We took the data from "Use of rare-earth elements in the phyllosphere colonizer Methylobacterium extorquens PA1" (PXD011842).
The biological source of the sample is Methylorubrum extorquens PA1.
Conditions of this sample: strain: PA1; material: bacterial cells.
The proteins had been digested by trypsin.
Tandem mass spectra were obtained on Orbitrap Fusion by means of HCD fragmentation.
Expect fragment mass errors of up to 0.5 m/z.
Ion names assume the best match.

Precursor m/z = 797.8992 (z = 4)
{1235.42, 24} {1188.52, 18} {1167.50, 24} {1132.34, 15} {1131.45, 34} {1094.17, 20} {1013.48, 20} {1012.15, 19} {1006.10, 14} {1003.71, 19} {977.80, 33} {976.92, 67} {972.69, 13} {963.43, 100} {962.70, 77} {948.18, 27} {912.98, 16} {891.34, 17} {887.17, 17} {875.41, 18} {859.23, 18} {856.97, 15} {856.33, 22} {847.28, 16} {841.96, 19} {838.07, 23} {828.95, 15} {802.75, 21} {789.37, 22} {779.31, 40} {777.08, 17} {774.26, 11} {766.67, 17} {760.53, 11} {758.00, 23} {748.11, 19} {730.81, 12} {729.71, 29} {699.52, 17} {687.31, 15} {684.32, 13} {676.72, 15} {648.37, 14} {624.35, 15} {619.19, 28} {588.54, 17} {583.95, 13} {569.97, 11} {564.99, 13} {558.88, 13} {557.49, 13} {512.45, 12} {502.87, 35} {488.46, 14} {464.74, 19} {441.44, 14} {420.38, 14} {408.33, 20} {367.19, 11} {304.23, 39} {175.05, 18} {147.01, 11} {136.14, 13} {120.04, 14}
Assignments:
120.04: Imm-F
136.14: Imm-Y
175.05: y1
304.23: y2
408.33: y6++
464.74: y7++
583.95: b10++
729.71: y20+++
856.33: y15++ or b8
891.34: b25+++
948.18: y17++
962.70: b27+++
976.92: y18++ or y27+++
1012.15: y19++
1131.45: b22++
1167.50: y21++
Best hit: LFRPGDAVFYAGALGRPGTNAELHC[Carbamidomethyl]VDER, highly likely
Mods: carbamidomethylation on C25 | Molecular formula: C140H214N42O42S | Matched intensity: 33% | Cleavages seen: 9 of 28 | Observed mass: 3187.568 Da | Order not fixed by the main ion series: L1-V8, A11-G12, A13-E22, H24-C25, V26-D27